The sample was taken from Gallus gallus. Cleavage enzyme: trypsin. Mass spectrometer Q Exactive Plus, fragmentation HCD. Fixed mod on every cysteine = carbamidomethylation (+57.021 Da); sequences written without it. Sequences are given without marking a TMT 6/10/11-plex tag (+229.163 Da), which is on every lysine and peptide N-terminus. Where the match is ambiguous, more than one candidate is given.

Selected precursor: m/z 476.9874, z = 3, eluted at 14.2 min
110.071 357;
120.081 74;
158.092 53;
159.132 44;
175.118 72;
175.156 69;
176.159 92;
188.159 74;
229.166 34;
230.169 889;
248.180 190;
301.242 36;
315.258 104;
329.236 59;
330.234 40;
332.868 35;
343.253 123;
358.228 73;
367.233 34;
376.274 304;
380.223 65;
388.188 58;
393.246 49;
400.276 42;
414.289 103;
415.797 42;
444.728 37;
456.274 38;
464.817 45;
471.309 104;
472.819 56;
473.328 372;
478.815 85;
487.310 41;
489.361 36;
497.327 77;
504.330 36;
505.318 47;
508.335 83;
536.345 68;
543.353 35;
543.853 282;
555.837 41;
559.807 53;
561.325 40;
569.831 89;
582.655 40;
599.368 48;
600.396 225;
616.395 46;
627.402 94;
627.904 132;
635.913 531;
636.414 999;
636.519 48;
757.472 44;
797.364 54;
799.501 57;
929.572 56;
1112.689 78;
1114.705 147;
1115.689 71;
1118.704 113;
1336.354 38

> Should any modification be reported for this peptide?
Modifications to report: none.

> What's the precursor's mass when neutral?
Neutral mass = 3 × (m/z − 1.00728) = 1427.940 Da.

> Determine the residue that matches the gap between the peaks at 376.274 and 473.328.
It works out to 97.054, which fits proline (P) (residue mass 97.053).

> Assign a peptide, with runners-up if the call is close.
LAANKPK
Probability: 99%

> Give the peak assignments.
m/z 230.169: whole tag
m/z 315.258: a1
m/z 343.253: b1
m/z 376.274: y1
m/z 414.289: b2
m/z 415.797: y3^2
m/z 471.309: precursor-17^3
m/z 472.819: y4^2
m/z 473.328: y2
m/z 478.815: b5^2
m/z 508.335: y5^2
m/z 543.853: y6^2
m/z 599.368: b4

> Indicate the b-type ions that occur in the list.
b1, b2, b4 and b5.

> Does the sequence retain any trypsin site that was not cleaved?
No missed cleavages.

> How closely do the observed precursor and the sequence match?
The calculated value is m/z 476.9884, and the resulting error is -2.0 ppm.